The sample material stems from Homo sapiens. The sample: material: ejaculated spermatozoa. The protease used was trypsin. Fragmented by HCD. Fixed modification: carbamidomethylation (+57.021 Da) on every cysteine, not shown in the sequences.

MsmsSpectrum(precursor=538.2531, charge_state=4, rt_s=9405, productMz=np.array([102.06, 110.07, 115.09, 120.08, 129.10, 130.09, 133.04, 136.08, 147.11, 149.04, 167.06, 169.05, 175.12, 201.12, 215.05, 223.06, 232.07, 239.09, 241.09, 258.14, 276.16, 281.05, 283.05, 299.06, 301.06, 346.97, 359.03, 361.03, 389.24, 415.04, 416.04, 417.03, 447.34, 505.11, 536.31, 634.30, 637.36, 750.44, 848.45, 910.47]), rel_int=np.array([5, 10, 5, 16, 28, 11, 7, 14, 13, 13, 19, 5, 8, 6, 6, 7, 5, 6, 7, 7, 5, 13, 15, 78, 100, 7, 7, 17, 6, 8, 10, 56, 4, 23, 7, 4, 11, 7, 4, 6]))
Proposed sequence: ACEDAHDVKDVCLTFLEK, high, 90%
PTMs: only the fixed ones; Bonds covered: 8 of 17; Taxon: Homo sapiens; Order taken from the database: A1-C2, E3-V11
Assignments:
immonium E: 102.06
immonium H: 110.07
immonium F: 120.08
y1-H2O: 129.10
y1-NH3: 130.09
immonium C(cam): 133.04
y1: 147.11
b2: 232.07
y2-H2O: 258.14
y2: 276.16
y3: 389.24
y4: 536.31
y5: 637.36
y6: 750.44
y7: 910.47